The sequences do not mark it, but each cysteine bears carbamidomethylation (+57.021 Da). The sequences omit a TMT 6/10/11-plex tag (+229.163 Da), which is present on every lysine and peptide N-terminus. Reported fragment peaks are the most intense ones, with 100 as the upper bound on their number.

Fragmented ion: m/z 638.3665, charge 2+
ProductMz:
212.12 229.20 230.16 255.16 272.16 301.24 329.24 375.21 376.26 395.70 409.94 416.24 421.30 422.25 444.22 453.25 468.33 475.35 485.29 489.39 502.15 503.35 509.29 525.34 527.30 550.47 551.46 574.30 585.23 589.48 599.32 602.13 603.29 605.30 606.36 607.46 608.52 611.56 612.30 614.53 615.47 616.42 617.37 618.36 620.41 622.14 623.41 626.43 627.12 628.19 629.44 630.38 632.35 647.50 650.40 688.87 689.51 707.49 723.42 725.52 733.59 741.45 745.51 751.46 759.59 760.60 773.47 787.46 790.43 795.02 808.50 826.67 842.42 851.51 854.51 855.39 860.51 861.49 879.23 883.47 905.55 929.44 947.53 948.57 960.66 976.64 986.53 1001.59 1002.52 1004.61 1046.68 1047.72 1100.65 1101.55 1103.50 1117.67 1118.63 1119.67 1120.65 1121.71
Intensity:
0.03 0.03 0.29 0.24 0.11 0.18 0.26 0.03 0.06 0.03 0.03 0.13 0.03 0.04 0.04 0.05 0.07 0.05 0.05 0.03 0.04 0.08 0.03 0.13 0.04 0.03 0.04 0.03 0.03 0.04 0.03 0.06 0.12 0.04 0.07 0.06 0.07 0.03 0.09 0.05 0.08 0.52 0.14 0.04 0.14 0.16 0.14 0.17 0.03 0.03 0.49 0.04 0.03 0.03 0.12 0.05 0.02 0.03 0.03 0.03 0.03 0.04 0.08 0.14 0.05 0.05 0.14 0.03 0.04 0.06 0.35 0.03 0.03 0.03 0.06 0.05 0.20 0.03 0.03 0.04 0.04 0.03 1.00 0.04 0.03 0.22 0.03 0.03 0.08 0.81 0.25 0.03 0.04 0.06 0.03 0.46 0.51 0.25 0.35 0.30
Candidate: VSSFTGPVPR, firm
Formula: C55[13C]4H95N14[15N]O16
Precursor mass error: -0.1 ppm
Share of listed intensity explained: 46%
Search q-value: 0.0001
Protein's organism: Homo sapiens
Order not shown by the fragments: P9-R10
Peak assignments: 947.53: y9; 1004.61: b8; 629.44: parent-H2O^2; 808.50: b6; 329.24: b1; 255.16: y2-NH3; 976.64: a8; 860.51: y8; 301.24: a1; 626.43: y6; 773.47: y7; 751.46: b5; 416.24: b2; 525.34: y5; 650.40: b4; 272.16: y2; 503.35: b3; 468.33: y4; 485.29: b3-H2O; 475.35: a3; 948.57: y9 13C; 905.55: b7; 790.43: b6-H2O; 861.49: y8 13C; 632.35: b4-H2O; 723.42: a5; 986.53: b8-H2O

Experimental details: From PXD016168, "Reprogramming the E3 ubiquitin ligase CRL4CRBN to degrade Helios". Biological source: Homo sapiens. Experimental condition: run type: fraction series; strain: Jurkat; material: cells; health: T-cell acute lymphoblastic leukemia cell line; time: 4 hours; tmt channels: vehicle (DMSO) x3, ALV1 1 µM, ALV2 1 µM; fraction: 10. Protein digestion was performed with trypsin. The mass spectrometer used was Orbitrap Fusion Lumos, with CID as the fragmentation method. Low-resolution MS/MS; allow 0.5 m/z on fragment masses.